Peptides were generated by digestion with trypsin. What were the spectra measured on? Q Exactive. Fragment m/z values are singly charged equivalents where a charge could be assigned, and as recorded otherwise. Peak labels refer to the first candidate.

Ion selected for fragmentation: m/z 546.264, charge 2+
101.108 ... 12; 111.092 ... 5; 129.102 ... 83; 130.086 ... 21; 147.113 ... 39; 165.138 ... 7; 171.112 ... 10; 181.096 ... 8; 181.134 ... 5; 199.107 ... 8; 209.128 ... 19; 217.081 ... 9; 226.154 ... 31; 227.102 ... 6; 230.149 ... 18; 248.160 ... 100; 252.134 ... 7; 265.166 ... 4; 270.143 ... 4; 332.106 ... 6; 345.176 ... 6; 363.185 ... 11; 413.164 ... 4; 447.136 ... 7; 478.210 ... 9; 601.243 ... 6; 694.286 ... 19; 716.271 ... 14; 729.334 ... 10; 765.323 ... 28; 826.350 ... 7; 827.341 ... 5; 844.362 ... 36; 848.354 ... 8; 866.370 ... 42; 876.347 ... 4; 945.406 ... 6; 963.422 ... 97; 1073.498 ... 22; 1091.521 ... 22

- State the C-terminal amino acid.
  It is lysine (K).

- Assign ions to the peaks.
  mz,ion
248.160,y2
963.422,y9
129.102,y1-H2O
147.113,y1
844.362,b8
1091.521,precursor
130.086,y1-NH3
230.149,y2-H2O
101.108,a1
363.185,y3
729.334,b7
478.210,y4
217.081,int. DT
199.107,b2-NH3
826.350,b8-H2O
252.134,int. TPA-H2O
945.406,b9
332.106,int. DDT
345.176,y3-H2O
827.341,b8-NH3
270.143,int. TPA
413.164,int. PAED

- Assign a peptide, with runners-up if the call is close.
    KSTPAEDDTK 0.99